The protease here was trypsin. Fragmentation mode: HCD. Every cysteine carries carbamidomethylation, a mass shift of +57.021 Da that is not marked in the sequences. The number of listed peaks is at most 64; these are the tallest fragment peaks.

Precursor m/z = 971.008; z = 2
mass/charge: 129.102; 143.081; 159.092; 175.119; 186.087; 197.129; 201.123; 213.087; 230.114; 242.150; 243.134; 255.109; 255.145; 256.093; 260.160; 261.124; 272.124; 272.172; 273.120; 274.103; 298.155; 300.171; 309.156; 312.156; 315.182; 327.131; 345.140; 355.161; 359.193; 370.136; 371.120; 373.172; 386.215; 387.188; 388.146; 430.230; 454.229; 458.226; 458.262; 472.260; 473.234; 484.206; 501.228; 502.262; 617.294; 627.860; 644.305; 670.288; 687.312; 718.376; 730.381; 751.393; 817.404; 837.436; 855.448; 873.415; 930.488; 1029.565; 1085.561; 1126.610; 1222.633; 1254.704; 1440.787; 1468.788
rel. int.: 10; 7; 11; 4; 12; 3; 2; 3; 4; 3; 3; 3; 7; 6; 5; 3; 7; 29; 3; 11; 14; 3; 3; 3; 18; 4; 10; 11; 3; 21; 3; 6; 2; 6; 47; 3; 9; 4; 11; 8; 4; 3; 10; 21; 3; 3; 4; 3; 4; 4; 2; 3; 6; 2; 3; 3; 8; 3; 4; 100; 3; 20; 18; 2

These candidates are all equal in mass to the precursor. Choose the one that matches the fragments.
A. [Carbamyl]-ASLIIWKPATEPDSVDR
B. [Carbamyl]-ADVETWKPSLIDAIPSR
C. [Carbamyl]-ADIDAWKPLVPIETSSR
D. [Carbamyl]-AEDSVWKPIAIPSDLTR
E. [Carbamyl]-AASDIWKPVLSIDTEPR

E, i.e. [Carbamyl]-AASDIWKPVLSIDTEPR.

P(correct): 99%
Peak annotations:
mz,ion
159.092,imm(W)
175.119,y1
186.087,b2
197.129,int PV
201.123,int LS
255.109,b3-18
255.145,y2-17
256.093,int ASD-18
272.172,y2
273.120,b3
274.103,int ASD
300.171,int IW
315.182,int WK
370.136,b4-18
387.188,int ASDI
388.146,b4
473.234,a5
501.228,b5
502.262,y4
617.294,y5
627.860,y11^2
687.312,b6
730.381,y6
817.404,y7
930.488,y8
1029.565,y9
1126.610,y10
1254.704,y11
1440.787,y12